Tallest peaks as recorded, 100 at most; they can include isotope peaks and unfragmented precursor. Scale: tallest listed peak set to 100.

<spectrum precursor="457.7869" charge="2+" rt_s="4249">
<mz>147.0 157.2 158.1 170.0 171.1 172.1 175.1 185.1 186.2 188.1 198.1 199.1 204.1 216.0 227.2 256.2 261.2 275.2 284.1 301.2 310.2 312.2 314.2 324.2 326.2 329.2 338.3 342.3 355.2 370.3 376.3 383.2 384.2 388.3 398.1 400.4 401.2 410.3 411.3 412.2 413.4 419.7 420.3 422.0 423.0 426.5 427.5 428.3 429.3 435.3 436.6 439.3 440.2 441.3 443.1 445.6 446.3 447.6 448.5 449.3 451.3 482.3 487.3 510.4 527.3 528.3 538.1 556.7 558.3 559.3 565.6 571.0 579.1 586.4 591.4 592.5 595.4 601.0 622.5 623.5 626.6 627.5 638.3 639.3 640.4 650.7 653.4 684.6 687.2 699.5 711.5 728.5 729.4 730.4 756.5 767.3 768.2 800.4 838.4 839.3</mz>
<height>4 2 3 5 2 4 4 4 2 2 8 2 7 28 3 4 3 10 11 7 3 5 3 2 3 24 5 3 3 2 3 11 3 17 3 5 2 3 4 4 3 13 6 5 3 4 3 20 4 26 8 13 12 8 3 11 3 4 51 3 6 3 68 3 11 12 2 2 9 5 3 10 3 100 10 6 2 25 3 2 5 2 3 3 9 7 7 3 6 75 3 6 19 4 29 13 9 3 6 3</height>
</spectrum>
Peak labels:
147.0  y1+
188.1  a2+
198.1  b2-H2O+
204.1  y2+
216.0  b2+
275.2  y3+
301.2  a3+
329.2  b3+
388.3  y4+
410.3  b4-H2O+
428.3  b4+
429.3  b4+ isotope
448.5  prec-H2O++
487.3  y5+
527.3  b5+
586.4  y6+
622.5  b6-H2O+
640.4  b6+
699.5  y7+
711.5  b7+
756.5  y8+
Match: [+57.0215]-TGLVVLAGK
Confidence: likely

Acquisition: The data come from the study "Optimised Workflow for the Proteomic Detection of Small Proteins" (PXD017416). In terms of species, the sample is from Bacillus subtilis subsp. subtilis str. 168. Sample conditions: strain: 168 trp+; material: cells; extract: trypsin digest; method: LTQ Orbitrap Elite, CID. Cleaved with trypsin. MS2 fragmentation method: CID. Expect fragment mass errors of up to 0.5 m/z.